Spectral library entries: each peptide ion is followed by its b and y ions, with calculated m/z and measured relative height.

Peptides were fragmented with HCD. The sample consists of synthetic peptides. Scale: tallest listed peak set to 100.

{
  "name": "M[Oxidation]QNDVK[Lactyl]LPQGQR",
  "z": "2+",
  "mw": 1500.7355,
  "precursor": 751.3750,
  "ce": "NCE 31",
  "ions": {"585.310": [100, "y5+"],"898.510": [44, "y7+"],"698.394": [26, "y6+"],"175.119": [21, "y1+"],"505.171": [18, "b4+"],"997.579": [16, "y8+"],"276.101": [15, "b2+"],"1226.649": [15, "y10+"],"1112.606": [9, "y9+"],"360.199": [9, "y3+"],"604.240": [6, "b5+"],"390.144": [5, "b3+"],"917.440": [4, "b7+"],"303.178": [2, "y2+"],"488.258": [2, "y4+"],"459.223": [1, "b7++"],"1354.707": [1, "y11+"],"804.356": [1, "b6+"]}
}

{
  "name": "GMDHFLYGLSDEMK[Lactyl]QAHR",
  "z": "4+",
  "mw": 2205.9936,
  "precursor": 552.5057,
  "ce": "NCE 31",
  "ions": {"587.269": [100, "y9++"],"175.119": [64, "y1+"],"672.322": [32, "y11++"],"383.215": [31, "y3+"],"921.392": [30, "b8+"],"701.308": [29, "b6+"],"312.178": [28, "y2+"],"588.224": [23, "b5+"],"486.240": [22, "y7++"],"711.390": [22, "y5+"],"511.274": [20, "y4+"],"971.473": [19, "y7+"],"842.430": [12, "y6+"],"421.719": [9, "y6++"],"561.258": [9, "b10++"],"643.812": [9, "y10++"],"683.293": [8, "b12++"],"864.371": [8, "b7+"],"517.742": [5, "b9++"],"810.396": [4, "y13++"],"171.096": [3, "y4+++"],"1034.476": [3, "b9+"],"156.593": [3, "y2++"],"1086.500": [2, "y8+"],"441.155": [2, "b4+"],"635.309": [2, "y15+++"],"1173.532": [2, "y9+"],"189.069": [1, "b2+"],"753.854": [1, "y12++"],"566.250": [1, "b14+++"],"356.198": [1, "y5++"],"748.813": [1, "b13++"]}
}

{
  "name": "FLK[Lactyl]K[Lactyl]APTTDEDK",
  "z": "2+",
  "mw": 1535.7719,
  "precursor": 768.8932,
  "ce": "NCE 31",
  "ions": {"805.357": [100, "y7+"],"876.395": [87, "y8+"],"461.276": [61, "b3+"],"1076.511": [45, "y9+"],"638.817": [24, "y10++"],"1276.627": [20, "y10+"],"261.160": [16, "b2+"],"607.257": [12, "y5+"],"262.140": [12, "y2+"],"506.209": [10, "y4+"],"661.392": [8, "b4+"],"708.305": [7, "y6+"],"147.113": [7, "y1+"],"391.182": [7, "y3+"],"732.429": [5, "b5+"],"695.359": [4, "y11++"],"1389.711": [1, "y11+"],"829.482": [1, "b6+"],"1146.604": [1, "b9+"],"930.529": [1, "b7+"]}
}